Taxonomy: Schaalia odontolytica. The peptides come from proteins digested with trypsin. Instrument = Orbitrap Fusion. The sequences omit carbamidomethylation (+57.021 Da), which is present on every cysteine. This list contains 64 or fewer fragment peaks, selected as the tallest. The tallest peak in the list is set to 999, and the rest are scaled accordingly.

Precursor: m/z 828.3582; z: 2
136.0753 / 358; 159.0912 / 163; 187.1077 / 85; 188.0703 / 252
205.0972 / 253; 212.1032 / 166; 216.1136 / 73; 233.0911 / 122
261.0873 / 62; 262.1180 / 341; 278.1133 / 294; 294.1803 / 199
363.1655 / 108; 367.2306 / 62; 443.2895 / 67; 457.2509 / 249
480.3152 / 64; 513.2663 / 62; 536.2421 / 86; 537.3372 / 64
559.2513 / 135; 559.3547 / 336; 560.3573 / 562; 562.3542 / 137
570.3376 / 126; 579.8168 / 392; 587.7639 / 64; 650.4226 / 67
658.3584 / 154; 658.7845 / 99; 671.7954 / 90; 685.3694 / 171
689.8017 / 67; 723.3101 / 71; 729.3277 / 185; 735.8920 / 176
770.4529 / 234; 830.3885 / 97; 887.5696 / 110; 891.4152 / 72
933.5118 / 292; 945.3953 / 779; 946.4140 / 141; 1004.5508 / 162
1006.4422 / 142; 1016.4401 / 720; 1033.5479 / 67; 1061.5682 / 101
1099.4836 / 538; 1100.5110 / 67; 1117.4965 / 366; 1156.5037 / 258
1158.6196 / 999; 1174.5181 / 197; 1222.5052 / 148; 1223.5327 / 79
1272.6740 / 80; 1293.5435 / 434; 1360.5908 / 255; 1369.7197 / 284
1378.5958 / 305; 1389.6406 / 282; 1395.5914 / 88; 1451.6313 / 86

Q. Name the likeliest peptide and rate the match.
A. YNPPHGGPADTDATGW (0.99)

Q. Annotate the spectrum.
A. 136.0753 Imm-Y | 159.0912 Imm-W | 205.0972 y1+ | 212.1032 GGP internal | 261.0873 b2-NH3+ | 262.1180 y2+ | 278.1133 b2+ | 363.1655 y3+ | 689.8017 y14++ | 723.3101 b7+ | 891.4152 b9+ | 1006.4422 b10+ | 1222.5052 b12+ | 1293.5435 b13+ | 1360.5908 y14-H2O+ | 1378.5958 y14+ | 1451.6313 b15+

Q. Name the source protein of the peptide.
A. Phosphoglucomutase (pgm, A0A2X0VD07), residues 178 to 193; number of other genes with the same peptide: 3.